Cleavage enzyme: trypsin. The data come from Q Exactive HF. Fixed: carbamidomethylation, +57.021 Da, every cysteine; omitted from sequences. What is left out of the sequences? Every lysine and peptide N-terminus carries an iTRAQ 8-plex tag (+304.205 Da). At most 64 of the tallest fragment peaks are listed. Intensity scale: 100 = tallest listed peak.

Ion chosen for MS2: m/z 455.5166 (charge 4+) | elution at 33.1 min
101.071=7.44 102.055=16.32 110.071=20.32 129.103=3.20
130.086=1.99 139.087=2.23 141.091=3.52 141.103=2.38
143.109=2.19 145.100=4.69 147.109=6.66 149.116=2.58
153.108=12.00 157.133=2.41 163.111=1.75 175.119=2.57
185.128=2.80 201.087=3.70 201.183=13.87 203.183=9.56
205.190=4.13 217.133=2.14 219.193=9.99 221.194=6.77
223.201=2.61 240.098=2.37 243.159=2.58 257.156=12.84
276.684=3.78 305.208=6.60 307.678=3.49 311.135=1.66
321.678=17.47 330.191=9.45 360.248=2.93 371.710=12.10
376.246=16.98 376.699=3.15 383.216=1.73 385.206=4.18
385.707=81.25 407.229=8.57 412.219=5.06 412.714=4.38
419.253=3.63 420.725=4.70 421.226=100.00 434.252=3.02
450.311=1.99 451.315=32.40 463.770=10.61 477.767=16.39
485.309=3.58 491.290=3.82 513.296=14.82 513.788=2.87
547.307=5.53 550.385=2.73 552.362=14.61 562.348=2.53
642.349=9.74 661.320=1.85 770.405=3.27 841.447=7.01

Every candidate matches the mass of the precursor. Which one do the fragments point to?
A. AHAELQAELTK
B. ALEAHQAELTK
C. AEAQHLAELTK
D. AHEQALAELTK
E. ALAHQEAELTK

The answer is D. Matches (b and y ions) = 7 for A, 6 for B, 8 for C, 12 for D and 6 for E.

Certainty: 99%
Annotated peaks:
m/z 101.071: imm Q
m/z 102.055: imm E
m/z 110.071: imm H
m/z 157.133: int AL-CO
m/z 185.128: int AL
m/z 201.087: int AE
m/z 257.156: b2 2+
m/z 276.684: y2 2+
m/z 321.678: b3 2+
m/z 376.246: b1
m/z 376.699: b4-H2O 2+
m/z 385.206: int ALAE
m/z 385.707: b4 2+
m/z 412.219: b5-H2O 2+
m/z 412.714: b5-NH3 2+
m/z 421.226: b5 2+
m/z 451.315: y1
m/z 477.767: b6 2+
m/z 485.309: a2
m/z 552.362: y2
m/z 642.349: b3
m/z 770.405: b4
m/z 841.447: b5